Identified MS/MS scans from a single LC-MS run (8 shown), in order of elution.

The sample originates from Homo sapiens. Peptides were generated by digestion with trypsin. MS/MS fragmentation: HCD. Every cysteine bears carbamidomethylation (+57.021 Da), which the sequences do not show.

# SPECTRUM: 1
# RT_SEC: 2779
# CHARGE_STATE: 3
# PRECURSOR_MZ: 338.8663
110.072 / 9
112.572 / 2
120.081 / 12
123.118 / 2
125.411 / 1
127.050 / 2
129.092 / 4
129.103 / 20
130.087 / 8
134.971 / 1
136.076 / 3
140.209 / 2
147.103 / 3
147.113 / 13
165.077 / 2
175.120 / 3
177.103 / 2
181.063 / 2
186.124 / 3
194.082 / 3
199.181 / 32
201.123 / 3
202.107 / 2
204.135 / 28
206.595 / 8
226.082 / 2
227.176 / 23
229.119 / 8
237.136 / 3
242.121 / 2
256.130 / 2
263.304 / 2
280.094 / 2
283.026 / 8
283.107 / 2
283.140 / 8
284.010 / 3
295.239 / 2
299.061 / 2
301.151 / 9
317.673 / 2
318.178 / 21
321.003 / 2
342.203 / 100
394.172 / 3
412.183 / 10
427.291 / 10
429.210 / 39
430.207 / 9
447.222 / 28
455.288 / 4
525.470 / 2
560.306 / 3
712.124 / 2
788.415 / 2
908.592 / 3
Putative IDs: {"IIDLLENGK": "99%"}
Ions assigned: 129.103 = y1-18; 130.087 = y1-17; 147.113 = y1; 186.124 = y2-18; 199.181 = a2; 201.123 = internal-ID-28; 204.135 = y2; 227.176 = b2; 229.119 = internal-ID; 301.151 = y3-17; 318.178 = y3; 342.203 = b3; 427.291 = a4; 429.210 = y4-18; 447.222 = y4; 455.288 = b4; 560.306 = y5; 788.415 = y7

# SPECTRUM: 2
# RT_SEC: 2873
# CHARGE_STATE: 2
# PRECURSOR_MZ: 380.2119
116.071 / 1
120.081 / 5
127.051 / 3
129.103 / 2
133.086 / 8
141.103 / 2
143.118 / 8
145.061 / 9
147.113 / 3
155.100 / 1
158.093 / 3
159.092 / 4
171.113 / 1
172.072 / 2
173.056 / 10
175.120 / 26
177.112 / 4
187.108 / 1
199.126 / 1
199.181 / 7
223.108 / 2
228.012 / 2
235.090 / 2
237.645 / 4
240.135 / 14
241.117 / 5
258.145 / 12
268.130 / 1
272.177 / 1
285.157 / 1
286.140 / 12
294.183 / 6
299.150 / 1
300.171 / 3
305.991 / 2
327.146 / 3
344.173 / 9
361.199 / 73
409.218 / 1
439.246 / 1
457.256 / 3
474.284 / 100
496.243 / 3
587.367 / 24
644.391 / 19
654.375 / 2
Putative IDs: {"N[+0.9840]GLIWR": "99%"}
Ions assigned: 143.118 = internal-GL-28; 145.061 = a2; 158.093 = y1-17; 159.092 = W immonium; 171.113 = internal-GL; 173.056 = b2; 175.120 = y1; 258.145 = a3; 268.130 = b3-18; 272.177 = internal-IW-28; 286.140 = b3; 300.171 = internal-IW; 344.173 = y2-17; 361.199 = y2; 457.256 = y3-17; 474.284 = y3; 587.367 = y4; 644.391 = y5

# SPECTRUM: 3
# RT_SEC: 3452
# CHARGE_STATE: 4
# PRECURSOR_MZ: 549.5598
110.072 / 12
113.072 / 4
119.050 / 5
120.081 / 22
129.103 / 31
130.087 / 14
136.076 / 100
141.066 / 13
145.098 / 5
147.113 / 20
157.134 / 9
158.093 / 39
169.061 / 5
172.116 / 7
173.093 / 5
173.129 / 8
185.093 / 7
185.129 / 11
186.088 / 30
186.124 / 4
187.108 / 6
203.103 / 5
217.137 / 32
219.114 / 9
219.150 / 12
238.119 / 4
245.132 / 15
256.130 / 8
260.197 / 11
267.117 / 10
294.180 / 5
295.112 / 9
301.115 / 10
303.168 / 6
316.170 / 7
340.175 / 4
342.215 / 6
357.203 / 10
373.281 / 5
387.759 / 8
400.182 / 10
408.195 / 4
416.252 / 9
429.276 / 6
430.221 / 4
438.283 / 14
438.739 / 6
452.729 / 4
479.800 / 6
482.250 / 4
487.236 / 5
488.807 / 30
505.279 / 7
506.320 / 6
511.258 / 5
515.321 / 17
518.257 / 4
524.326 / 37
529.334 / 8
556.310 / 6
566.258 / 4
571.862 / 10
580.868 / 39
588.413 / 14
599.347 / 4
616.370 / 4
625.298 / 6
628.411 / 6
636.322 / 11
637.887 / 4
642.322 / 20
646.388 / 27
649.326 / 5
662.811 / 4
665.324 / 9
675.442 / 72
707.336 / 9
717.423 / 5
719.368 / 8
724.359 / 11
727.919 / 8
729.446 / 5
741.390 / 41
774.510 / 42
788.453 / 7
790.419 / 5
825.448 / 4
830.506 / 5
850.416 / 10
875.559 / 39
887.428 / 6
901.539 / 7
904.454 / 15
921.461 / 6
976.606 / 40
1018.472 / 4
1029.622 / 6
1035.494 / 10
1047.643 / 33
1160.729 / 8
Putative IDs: {"NADVKNVYMLATTVSSKILK": "99%"}
Ions assigned: 129.103 = y1-18; 130.087 = y1-17; 136.076 = Y immonium; 145.098 = internal-AT-28; 147.113 = y1; 157.134 = internal-LA-28; 158.093 = a2; 169.061 = b2-17; 173.093 = internal-AT; 185.093 = internal-TT-18; 185.129 = internal-LA; 186.088 = b2; 187.108 = internal-VS; 203.103 = internal-TT; 217.137 = internal-ML-28; 245.132 = internal-ML; 256.130 = b5-17^2; 260.197 = y2; 267.117 = internal-YM-28; 295.112 = internal-YM; 301.115 = b3; 303.168 = internal-SSK; 316.170 = internal-MLA; 342.215 = internal-VKN; 373.281 = y3; 387.759 = y7^2; 400.182 = b4; 408.195 = internal-YML; 416.252 = internal-SSKI; 429.276 = y8-18^2; 438.283 = y8^2; 452.729 = b8^2; 479.800 = y9-18^2; 488.807 = y9^2; 505.279 = internal-KNVY; 515.321 = y10-18^2; 518.257 = b9^2; 524.326 = y10^2; 571.862 = y11-18^2; 580.868 = y11^2; 588.413 = y5; 599.347 = y16^3; 625.298 = b6-17; 642.322 = b6; 646.388 = y12^2; 675.442 = y6; 724.359 = b7-17; 727.919 = y13^2; 741.390 = b7; 774.510 = y7; 875.559 = y8; 887.428 = b8-17; 904.454 = b8; 976.606 = y9; 1018.472 = b9-17; 1035.494 = b9; 1047.643 = y10; 1160.729 = y11

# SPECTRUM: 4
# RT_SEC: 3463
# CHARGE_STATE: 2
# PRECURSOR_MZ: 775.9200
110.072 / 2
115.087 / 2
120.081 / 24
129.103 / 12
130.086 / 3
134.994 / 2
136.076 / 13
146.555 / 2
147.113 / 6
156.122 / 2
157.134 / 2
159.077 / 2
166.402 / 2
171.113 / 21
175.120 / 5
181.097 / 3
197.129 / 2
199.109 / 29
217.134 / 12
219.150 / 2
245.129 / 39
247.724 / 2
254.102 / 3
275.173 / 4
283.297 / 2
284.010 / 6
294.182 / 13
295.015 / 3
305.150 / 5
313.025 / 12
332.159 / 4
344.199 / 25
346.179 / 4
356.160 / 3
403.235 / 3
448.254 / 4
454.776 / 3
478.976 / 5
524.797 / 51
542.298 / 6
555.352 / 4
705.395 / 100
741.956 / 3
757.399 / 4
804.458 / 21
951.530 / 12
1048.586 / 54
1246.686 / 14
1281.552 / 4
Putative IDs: {"[+42.0106]-YVPTPFVPYAVQK": "99%"}
Ions assigned: 120.081 = F immonium; 129.103 = y1-18; 130.086 = y1-17; 136.076 = Y immonium; 147.113 = y1; 171.113 = internal-AV; 181.097 = internal-PT-18; 197.129 = internal-VP; 199.109 = internal-PT; 217.134 = internal-PF-28; 245.129 = internal-PF; 275.173 = y2; 305.150 = b2; 332.159 = internal-PYA; 344.199 = internal-PFV; 346.179 = internal-TPF; 524.797 = y9^2; 542.298 = internal-PTPFV; 705.395 = y6; 804.458 = y7; 951.530 = y8; 1048.586 = y9; 1246.686 = y11

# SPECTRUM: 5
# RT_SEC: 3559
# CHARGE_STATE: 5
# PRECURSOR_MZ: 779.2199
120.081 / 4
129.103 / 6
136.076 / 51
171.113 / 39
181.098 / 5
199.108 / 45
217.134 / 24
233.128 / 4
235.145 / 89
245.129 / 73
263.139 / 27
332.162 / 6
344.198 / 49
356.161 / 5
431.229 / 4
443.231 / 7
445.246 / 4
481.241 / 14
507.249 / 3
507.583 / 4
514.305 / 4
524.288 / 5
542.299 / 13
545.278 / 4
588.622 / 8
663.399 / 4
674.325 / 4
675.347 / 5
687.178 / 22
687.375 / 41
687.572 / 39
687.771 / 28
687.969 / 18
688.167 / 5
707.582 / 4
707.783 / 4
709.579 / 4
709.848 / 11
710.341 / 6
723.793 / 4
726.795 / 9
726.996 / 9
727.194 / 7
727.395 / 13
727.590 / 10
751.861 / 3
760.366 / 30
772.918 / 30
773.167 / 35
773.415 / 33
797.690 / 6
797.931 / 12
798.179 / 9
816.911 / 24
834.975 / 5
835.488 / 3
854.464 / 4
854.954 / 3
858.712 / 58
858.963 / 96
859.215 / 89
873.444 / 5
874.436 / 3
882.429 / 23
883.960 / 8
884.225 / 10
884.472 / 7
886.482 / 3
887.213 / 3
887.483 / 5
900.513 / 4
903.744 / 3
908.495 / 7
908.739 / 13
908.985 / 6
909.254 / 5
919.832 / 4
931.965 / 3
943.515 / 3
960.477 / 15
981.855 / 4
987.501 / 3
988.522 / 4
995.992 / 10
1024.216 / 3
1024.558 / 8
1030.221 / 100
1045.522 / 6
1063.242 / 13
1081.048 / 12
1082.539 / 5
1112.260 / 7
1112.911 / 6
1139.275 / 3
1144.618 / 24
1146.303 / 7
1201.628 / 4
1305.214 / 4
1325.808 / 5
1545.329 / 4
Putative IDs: {"YVPTPFVPYAVQKLKAVAGVMITASHNRKEDNGYK": "99%"}
Ions assigned: 120.081 = F immonium; 129.103 = y1-18; 136.076 = Y immonium; 235.145 = a2; 245.129 = b2-18; 263.139 = b2; 332.162 = internal-PYA; 344.198 = internal-PFV; 431.229 = internal-VPYA; 443.231 = b4-18; 445.246 = internal-TPFV; 481.241 = y4; 507.249 = y13^3; 507.583 = y13^3 iso1; 542.299 = internal-PTPFV; 588.622 = y15^3; 674.325 = y11^2; 675.347 = internal-PFVPYA; 709.848 = y12^2; 726.795 = y33^5; 726.996 = y33^5 iso1; 727.194 = y33^5 iso2; 727.395 = y33^5 iso3; 751.861 = y13-17^2; 760.366 = y13^2; 816.911 = y14^2; 882.429 = y15^2; 919.832 = y25^3; 931.965 = y16^2; 943.515 = y26^3; 960.477 = y17^2; 995.992 = y18^2; 1030.221 = y28^3; 1045.522 = y19^2; 1063.242 = y29^3; 1081.048 = y20^2; 1112.260 = y30^3; 1144.618 = y31^3; 1201.628 = y22^2

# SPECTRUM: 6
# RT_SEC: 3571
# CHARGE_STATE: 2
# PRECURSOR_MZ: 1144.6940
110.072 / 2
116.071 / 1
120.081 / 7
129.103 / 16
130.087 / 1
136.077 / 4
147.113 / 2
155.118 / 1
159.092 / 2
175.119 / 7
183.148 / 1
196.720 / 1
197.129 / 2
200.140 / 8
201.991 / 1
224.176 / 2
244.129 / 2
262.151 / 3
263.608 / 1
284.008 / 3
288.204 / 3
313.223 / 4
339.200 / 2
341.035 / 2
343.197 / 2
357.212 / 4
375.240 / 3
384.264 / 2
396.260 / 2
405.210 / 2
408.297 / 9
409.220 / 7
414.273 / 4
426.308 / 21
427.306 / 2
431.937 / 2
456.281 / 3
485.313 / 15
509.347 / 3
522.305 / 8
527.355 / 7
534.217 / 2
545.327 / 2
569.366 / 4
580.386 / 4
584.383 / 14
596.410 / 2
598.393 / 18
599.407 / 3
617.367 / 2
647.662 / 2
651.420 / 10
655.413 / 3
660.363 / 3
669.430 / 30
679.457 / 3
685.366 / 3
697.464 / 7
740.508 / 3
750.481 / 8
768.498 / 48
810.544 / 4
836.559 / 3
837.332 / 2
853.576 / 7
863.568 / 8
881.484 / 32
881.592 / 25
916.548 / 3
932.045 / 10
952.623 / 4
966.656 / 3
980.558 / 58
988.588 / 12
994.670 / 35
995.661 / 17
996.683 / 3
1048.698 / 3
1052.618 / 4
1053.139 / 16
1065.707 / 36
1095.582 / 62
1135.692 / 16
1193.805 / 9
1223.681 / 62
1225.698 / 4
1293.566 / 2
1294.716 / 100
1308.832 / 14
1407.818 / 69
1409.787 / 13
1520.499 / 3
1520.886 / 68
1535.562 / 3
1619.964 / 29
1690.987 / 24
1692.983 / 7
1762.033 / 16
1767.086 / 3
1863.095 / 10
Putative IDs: {"LAKLTAAVLLAKDVPVYLFSR": "99%"}
Ions assigned: 120.081 = F immonium; 136.077 = Y immonium; 175.119 = y1; 197.129 = internal-VP; 200.140 = internal-AK; 244.129 = internal-KD; 262.151 = y2; 313.223 = b3; 343.197 = internal-KDV; 357.212 = internal-LTAA; 408.297 = b4-18; 409.220 = y3; 414.273 = internal-AKLT; 426.308 = b4; 509.347 = b5-18; 522.305 = y4; 527.355 = b5; 580.386 = b6-18; 598.393 = b6; 651.420 = b7-18; 669.430 = b7; 685.366 = y5; 740.508 = a8; 750.481 = b8-18; 768.498 = b8; 863.568 = b9-18; 881.484 = y7; 881.592 = b9; 932.045 = y17^2; 980.558 = y8; 988.588 = y18^2; 994.670 = b10; 1052.618 = y19^2; 1065.707 = b11; 1095.582 = y9; 1135.692 = precursor-18^2; 1193.805 = b12; 1223.681 = y10; 1294.716 = y11; 1308.832 = b13; 1407.818 = y12; 1520.886 = y13; 1619.964 = y14; 1690.987 = y15; 1762.033 = y16; 1767.086 = b17; 1863.095 = y17

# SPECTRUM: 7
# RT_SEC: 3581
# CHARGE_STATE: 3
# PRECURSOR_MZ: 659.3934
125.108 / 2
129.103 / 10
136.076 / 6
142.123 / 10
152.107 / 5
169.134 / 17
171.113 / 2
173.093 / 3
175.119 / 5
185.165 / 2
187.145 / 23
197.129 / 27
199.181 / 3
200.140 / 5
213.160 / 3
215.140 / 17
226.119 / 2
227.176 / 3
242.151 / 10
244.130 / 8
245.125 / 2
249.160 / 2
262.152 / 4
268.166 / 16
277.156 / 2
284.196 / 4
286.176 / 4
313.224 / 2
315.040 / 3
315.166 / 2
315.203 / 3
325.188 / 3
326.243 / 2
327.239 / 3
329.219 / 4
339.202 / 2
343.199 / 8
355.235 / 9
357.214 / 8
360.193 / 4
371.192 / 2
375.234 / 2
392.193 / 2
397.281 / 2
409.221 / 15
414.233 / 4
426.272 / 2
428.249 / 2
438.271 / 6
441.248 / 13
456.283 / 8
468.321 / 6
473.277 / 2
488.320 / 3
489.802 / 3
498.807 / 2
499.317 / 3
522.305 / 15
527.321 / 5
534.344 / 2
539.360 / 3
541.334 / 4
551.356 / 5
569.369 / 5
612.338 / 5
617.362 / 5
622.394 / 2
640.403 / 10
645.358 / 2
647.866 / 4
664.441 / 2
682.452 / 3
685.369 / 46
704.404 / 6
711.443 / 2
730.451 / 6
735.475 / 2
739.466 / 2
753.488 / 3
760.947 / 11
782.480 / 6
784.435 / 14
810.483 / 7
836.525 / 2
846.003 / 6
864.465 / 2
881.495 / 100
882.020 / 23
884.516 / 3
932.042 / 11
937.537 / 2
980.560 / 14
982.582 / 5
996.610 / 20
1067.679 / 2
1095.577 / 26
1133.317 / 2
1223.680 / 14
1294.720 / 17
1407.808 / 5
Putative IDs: {"LTAAVLLAKDVPVYLFSR": "99%"}
Ions assigned: 136.076 = Y immonium; 171.113 = internal-AV; 173.093 = internal-TA; 175.119 = y1; 185.165 = internal-VL-28; 187.145 = a2; 197.129 = b2-18; 199.181 = internal-LL-28; 200.140 = internal-AK; 213.160 = internal-VL; 215.140 = b2; 227.176 = internal-LL; 242.151 = internal-AAV; 244.130 = internal-KD; 245.125 = y2-17; 249.160 = internal-YL-28; 262.152 = y2; 268.166 = b3-18; 277.156 = internal-YL; 284.196 = internal-AVL; 286.176 = b3; 313.224 = internal-LAK; 315.166 = internal-AKD; 326.243 = internal-VLL; 329.219 = a4; 339.202 = b4-18; 343.199 = internal-KDV; 355.235 = internal-AAVL; 357.214 = b4; 360.193 = internal-PVY; 392.193 = y3-17; 397.281 = internal-AVLL; 409.221 = y3; 414.233 = internal-AKDV; 428.249 = internal-LAKD; 438.271 = b5-18; 441.248 = y7^2; 456.283 = b5; 473.277 = internal-PVYL; 489.802 = b10-18^2; 498.807 = b10^2; 522.305 = y4; 551.356 = b6-18; 569.369 = b6; 612.338 = y10^2; 647.866 = y11^2; 664.441 = b7-18; 682.452 = b7; 685.369 = y5; 704.404 = y12^2; 735.475 = b8-18; 753.488 = b8; 760.947 = y13^2; 784.435 = y6; 810.483 = y14^2; 846.003 = y15^2; 864.465 = y7-17; 881.495 = y7; 932.042 = y17^2; 980.560 = y8; 996.610 = b10; 1095.577 = y9; 1223.680 = y10; 1294.720 = y11; 1407.808 = y12

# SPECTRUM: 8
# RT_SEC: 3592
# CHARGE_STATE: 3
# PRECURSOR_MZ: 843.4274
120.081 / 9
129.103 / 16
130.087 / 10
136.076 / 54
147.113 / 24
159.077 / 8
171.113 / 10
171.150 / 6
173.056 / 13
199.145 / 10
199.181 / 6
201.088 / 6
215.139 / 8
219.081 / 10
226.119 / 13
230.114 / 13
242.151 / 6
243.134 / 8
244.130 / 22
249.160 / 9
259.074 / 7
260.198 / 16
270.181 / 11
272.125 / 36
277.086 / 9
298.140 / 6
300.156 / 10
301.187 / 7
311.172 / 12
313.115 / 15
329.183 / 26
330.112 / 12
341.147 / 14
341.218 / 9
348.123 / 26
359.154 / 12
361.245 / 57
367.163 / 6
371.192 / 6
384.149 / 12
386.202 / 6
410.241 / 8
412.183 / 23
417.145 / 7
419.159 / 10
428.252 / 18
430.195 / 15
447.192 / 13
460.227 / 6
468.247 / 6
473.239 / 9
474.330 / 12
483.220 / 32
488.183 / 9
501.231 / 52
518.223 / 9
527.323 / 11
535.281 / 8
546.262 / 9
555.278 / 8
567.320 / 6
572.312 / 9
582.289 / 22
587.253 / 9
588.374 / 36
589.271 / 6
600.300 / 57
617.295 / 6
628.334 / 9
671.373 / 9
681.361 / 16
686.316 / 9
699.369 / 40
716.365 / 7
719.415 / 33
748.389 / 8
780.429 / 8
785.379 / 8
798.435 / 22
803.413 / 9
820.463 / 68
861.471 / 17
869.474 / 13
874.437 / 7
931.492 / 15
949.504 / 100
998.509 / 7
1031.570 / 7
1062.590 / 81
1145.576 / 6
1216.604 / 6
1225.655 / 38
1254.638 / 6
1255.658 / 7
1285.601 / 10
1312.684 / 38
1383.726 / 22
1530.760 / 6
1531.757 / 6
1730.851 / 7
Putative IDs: {"DGVSAAVVVAEM[+15.9949]ASYLETMNITLK": "99%"}
Ions assigned: 129.103 = y1-18; 130.087 = y1-17; 136.076 = Y immonium; 147.113 = y1; 159.077 = internal-SA; 171.113 = internal-AV; 171.150 = internal-VV-28; 173.056 = b2; 199.145 = internal-VV; 201.088 = internal-AE; 215.139 = internal-IT; 219.081 = internal-M[+15.9949]A; 230.114 = internal-SAA; 242.151 = internal-AAV; 243.134 = internal-LE; 244.130 = a3; 259.074 = internal-EM[+15.9949]-18; 260.198 = y2; 270.181 = internal-AVV; 272.125 = b3; 277.086 = internal-EM[+15.9949]; 300.156 = internal-VAE; 311.172 = internal-NIT-18; 329.183 = internal-NIT; 330.112 = internal-AEM[+15.9949]-18; 341.147 = b4-18; 341.218 = internal-AAVV; 348.123 = internal-AEM[+15.9949]; 359.154 = b4; 361.245 = y3; 412.183 = b5-18; 419.159 = internal-AEM[+15.9949]A; 430.195 = b5; 447.192 = internal-VAEM[+15.9949]; 460.227 = internal-TMNI; 473.239 = a6; 474.330 = y4; 483.220 = b6-18; 501.231 = b6; 582.289 = b7-18; 588.374 = y5; 600.300 = b7; 671.373 = a8; 681.361 = b8-18; 699.369 = b8; 719.415 = y6; 780.429 = b9-18; 798.435 = b9; 820.463 = y7; 869.474 = b10; 931.492 = y8-18; 949.504 = y8; 998.509 = b11; 1062.590 = y9; 1225.655 = y10; 1312.684 = y11; 1383.726 = y12; 1530.760 = y13; 1531.757 = y13 iso1; 1730.851 = y15